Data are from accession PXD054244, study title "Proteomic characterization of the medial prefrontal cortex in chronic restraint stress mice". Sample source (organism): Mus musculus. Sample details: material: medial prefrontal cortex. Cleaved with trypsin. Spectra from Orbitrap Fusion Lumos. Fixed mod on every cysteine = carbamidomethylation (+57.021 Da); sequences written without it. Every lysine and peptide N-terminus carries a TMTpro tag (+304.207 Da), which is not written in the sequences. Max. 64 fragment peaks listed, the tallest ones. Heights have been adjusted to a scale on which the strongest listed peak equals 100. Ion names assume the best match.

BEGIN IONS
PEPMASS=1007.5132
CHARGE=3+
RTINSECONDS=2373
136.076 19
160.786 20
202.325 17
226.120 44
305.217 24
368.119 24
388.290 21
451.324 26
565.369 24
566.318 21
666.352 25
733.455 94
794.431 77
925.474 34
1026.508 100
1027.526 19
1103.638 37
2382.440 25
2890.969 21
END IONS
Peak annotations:
* 451.324 = y1+ +K
* 565.369 = y2+ +N
* 733.455 = y4+ +PA
* 1103.638 = y8+
* 566.318 = b3+ +SSS
* 794.431 = b5+ +LD
* 925.474 = b6+ +M
* 1026.508 = b7+ +T
* 226.120 = internal PQ
* 136.076 = imm Y
* 305.217 = whole tag
Ranked matches:
1. SSSLDMTPYSTPQMSPATTPANK (prob. 90%)
Modifications: only the fixed ones
Theoretical neutral mass: 3019.5128 Da
Stretches of unproven order: S1-S3, L4-D5, P8-S15, P16-T19, P20-A21